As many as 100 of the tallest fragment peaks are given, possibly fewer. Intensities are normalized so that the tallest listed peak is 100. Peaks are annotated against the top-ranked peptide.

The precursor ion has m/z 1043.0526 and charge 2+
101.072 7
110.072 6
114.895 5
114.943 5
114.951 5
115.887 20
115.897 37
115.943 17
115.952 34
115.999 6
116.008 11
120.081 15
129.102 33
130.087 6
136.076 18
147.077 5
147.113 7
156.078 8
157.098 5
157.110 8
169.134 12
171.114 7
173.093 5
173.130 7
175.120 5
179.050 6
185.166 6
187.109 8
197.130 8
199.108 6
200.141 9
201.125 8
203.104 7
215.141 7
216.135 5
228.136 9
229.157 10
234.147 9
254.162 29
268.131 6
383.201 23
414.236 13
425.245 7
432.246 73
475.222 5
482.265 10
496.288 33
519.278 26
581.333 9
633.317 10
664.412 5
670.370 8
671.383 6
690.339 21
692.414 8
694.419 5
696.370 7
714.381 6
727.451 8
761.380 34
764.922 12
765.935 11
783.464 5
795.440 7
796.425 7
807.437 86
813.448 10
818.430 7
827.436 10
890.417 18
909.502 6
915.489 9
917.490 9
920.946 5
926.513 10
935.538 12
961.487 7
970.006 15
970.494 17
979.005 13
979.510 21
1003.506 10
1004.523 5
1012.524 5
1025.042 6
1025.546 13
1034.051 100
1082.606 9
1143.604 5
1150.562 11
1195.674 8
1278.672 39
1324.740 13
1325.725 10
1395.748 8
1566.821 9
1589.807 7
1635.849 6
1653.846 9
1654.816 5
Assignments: 147.113 [y1 +K] | 234.147 [y2 +S] | 432.246 [y4 +PT] | 519.278 [y5 +S] | 633.317 [y6 +N] | 690.339 [y7 +G] | 761.380 [y8 +A] | 890.417 [y9 +E] | 1003.506 [y10 +I] | 1150.562 [y11 +F] | 1278.672 [y12 +K] | 1589.807 [y15 +PVD] | 254.162 [b2 +RP] | 383.201 [b3 +E] | 496.288 [b4 +I] | 692.414 [b6 +PV] | 807.437 [b7 +D] | 935.538 [b8 +K] | 1082.606 [b9 +F] | 1195.674 [b10 +I] | 1324.740 [b11 +E] | 1395.748 [b12 +A] | 1566.821 [b14 +GN] | 1653.846 [b15 +S] | 827.436 [b15++] | 970.006 [b18++ +PTS] | 129.102 [y1-H2O] | 130.087 [y1-NH3] | 216.135 [y2-H2O] | 414.236 [y4-H2O] | 1635.849 [b15-H2O] | 818.430 [b15-H2O++] | 917.490 [b17-H2O++] | 961.487 [b18-NH3++] | 664.412 [a6] | 1034.051 [p-H2O++] | 169.134 [int(PV-CO)] | 171.114 [int(PT-CO)] | 197.130 [int(PV)] | 199.108 [int(PT)] | 120.081 [imm. F]
Top candidate: RPEIPVDKFIEAGNSPTSK 99%
Modified residues: none
Chemical formula: C92H149N25O30
Calculated monoisotopic mass: 2084.0902 Da
Mass error: +0.2 ppm
Matched intensity: 59%
Bonds covered: 15 of 18
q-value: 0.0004
Order taken from the database: R1-P2, P5-V6, P16-T17

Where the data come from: The specimen is from Marchantia polymorpha. Peptides were produced with trypsin as the protease. Instrument: Q Exactive; fragmentation: HCD.